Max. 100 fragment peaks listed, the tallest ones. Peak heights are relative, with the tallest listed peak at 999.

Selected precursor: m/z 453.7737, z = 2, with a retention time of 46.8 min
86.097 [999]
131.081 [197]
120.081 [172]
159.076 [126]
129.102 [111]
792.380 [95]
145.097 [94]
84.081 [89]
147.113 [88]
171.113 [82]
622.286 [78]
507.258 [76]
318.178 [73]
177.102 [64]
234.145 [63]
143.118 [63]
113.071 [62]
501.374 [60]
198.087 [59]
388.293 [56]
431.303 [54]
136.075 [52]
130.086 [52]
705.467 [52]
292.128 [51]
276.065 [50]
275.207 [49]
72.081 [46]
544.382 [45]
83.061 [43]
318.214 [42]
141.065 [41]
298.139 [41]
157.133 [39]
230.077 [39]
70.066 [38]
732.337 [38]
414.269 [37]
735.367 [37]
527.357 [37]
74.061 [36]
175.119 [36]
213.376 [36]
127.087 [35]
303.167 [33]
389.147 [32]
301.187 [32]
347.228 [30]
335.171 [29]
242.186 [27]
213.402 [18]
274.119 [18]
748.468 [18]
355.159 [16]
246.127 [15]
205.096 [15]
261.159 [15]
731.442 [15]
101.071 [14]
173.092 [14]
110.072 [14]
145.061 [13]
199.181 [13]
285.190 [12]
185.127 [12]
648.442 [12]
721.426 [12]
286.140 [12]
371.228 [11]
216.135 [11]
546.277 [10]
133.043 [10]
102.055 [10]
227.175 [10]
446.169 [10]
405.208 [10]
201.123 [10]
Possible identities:
1. ASGFLLK[Carbamyl]K: 0.90
Theoretical neutral mass: 905.5335 Da; Intensity explained: 57%; Cleavages seen: 5 of 7; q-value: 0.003; Protein's organism: Dreissena polymorpha
Fragment matches: 84.081 imm. K-NH3; 86.097 imm. L/I; 120.081 imm. F; 129.102 y1-H2O; 130.086 y1-NH3; 131.081 a2; 141.065 b2-H2O; 145.061 int SG; 147.113 y1; 159.076 b2; 177.102 int GF-CO; 198.087 b3-H2O; 199.181 int LL-CO; 205.096 int GF; 227.175 int LL; 261.159 int FL; 274.119 int SGF-H2O; 285.190 int LK[Carbamyl]; 292.128 int SGF; 301.187 y2-NH3; 318.214 y2; 414.269 y3-NH3; 431.303 y3; 527.357 y4-NH3; 544.382 y4; 731.442 y6-NH3; 748.468 y6

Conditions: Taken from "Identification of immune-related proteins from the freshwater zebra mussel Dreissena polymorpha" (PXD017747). Species of origin: Dreissena polymorpha. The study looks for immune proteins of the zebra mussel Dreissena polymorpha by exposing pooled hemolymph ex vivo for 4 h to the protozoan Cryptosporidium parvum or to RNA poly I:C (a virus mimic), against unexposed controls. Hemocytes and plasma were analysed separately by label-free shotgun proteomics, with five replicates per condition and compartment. The digestion used trypsin. The experiment used Q Exactive HF as its mass spectrometer.